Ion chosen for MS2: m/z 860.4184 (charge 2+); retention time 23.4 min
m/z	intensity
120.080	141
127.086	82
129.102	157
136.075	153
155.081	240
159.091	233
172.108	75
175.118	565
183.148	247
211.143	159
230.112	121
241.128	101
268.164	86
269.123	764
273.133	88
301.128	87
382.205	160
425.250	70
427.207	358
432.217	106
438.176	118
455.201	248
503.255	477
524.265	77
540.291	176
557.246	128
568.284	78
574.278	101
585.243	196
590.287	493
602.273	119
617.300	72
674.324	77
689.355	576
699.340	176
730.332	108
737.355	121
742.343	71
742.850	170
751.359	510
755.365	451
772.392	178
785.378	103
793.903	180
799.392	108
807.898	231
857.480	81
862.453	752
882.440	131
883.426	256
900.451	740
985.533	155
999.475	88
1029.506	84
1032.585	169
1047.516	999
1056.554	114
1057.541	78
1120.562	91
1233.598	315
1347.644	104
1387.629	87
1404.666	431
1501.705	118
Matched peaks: none made
ID: no peptide assigned
Neutral mass: 1718.822 Da

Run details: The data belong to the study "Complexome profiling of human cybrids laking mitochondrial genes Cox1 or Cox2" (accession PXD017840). This one is from Homo sapiens. Conditions of this sample: run type: fraction series; strain: 143B osteosarcoma-derived cybrid; genotype: lacking mitochondrial MT-CO1 (Cox1); extract: blue-native gel slice, in-gel tryptic digest; fraction: 30. Digestion protease: trypsin. The fragmentation method was HCD, and the measurements were made on Q Exactive.